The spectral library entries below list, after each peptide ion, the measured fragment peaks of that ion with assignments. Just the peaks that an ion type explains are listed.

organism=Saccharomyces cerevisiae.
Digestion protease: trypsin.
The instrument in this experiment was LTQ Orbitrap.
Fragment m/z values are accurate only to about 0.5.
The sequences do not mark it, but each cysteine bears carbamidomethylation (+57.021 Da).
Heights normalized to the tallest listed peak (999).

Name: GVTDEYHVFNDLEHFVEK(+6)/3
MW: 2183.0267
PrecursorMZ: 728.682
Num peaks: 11
642.8 116 y10++
670.7 120 y16-H2O+++
676.9 999 y16+++
692.0 53 y11++
760.5 103 b13++ or y12++
842.2 211 y13++
906.7 195 y14++
964.1 416 y15++
1014.6 726 y16++
1048.4 30 b9
1277.5 37 b11
Estimated probability: 99%

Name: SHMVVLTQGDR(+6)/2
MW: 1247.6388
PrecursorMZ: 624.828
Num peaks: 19
225.1 471 b2
338.2 174 b3-H2O
356.2 580 b3
455.2 362 b4
456.2 64 b4 iso1
526.4 38 a5
554.4 359 b5
555.3 39 b5 iso1
581.5 75 y10++
615.7 641 p-H2O++
695.5 645 y6
696.6 64 y6 iso1
794.5 911 y7
795.6 123 y7 iso1
893.5 938 y8
894.6 101 y8 iso1
1007.6 47 y9-NH3
1024.7 999 y9
1025.8 128 y9 iso1
Estimated probability: 98%